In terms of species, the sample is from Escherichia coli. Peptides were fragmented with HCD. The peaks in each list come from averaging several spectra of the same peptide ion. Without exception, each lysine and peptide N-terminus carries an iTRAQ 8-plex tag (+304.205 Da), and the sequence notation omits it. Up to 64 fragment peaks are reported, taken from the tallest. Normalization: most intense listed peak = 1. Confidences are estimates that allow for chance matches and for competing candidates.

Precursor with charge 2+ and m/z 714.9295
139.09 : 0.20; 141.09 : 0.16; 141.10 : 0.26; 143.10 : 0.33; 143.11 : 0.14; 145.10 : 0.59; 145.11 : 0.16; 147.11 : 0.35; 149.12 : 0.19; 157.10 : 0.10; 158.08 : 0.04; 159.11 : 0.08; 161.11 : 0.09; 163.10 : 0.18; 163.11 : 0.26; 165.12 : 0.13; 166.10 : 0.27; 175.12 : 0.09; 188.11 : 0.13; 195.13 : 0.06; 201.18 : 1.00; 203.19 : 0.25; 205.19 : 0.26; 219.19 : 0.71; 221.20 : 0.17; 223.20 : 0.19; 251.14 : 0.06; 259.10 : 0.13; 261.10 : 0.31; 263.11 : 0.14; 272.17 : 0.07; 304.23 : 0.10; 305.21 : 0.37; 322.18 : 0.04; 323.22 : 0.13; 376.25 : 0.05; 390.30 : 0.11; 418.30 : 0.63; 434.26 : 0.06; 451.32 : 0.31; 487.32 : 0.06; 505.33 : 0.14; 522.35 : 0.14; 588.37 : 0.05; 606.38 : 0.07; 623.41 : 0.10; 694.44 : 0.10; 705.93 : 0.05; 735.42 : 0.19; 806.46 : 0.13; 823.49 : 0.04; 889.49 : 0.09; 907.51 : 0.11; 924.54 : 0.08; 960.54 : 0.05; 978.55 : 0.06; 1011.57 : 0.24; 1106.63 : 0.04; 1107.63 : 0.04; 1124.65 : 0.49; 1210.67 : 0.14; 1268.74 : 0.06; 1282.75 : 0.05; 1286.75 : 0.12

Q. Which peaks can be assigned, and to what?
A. 451.32 y1 +K; 522.35 y2 +A; 623.41 y3 +T; 694.44 y4 +A; 823.49 y5 +E; 924.54 y6 +T; 1011.57 y7 +S; 418.30 b1 +L; 505.33 b2 +S; 606.38 b3 +T; 735.42 b4 +E; 806.46 b5 +A; 907.51 b6 +T; 978.55 b7 +A; 487.32 b2-H2O; 588.37 b3-H2O; 889.49 b6-H2O; 960.54 b7-H2O; 390.30 a1; 705.93 precursor-H2O 2+; 305.21 cleaved tag

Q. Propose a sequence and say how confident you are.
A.
1) LSTEATAK (high)

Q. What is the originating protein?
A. Small ribosomal subunit protein uS15 (rpsO, P0ADZ4), residues 3 to 10.

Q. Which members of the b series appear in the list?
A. b1, b2, b3, b4, b5, b6 and b7.

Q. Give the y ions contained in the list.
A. y1, y2, y3, y4, y5, y6 and y7.